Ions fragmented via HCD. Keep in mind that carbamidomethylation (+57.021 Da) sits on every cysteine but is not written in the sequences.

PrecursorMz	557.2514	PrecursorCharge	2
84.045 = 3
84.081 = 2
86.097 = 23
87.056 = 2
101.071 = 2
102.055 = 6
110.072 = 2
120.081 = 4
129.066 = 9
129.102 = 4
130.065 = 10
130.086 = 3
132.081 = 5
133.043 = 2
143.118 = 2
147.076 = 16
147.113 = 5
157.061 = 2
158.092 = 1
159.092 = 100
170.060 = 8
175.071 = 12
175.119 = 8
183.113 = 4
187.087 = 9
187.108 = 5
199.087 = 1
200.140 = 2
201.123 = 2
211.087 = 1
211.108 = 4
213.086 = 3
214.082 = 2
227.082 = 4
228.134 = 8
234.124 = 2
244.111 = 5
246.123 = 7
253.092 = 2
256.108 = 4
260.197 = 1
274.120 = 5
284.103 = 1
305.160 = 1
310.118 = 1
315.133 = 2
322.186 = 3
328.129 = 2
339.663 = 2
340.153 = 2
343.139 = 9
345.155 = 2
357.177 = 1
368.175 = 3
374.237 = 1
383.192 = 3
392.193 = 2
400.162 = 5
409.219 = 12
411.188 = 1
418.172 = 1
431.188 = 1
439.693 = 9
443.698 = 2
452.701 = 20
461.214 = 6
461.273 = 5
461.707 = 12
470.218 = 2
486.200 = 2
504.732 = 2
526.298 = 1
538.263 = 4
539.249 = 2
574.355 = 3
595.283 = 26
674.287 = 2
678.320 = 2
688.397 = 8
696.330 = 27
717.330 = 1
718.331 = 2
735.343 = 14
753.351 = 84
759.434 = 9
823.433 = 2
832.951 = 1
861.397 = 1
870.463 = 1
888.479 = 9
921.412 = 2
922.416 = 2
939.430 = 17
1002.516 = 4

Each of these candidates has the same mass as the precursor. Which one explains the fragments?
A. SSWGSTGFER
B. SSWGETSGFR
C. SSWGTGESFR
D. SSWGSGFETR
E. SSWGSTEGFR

C, i.e. SSWGTGESFR.

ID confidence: confident, 99%
Fragment matches: 84.045 is immonium E-H2O, 102.055 is immonium E, 120.081 is immonium F, 147.076 is a2+, 157.061 is b2-H2O+, 158.092 is y1-NH3+, 159.092 is immonium W, 175.071 is b2+, 175.119 is y1+, 246.123 is int(SW-CO), 256.108 is int(SW-H2O), 274.120 is int(SW), 305.160 is y2-NH3+, 322.186 is y2+, 339.663 is y6-H2O++, 340.153 is y6-NH3++, 343.139 is b3-H2O+, 345.155 is int(WGT), 368.175 is y7-H2O++, 392.193 is y3-NH3+, 400.162 is b4-H2O+, 409.219 is y3+, 418.172 is b4+, 461.214 is y8-H2O++, 461.707 is y8-NH3++, 470.218 is y8++, 504.732 is y9-H2O++, 538.263 is y4+, 595.283 is y5+, 678.320 is y6-H2O+, 696.330 is y6+, 735.343 is y7-H2O+, 753.351 is y7+, 921.412 is y8-H2O+, 922.416 is y8-H2O+ 13C, 939.430 is y8+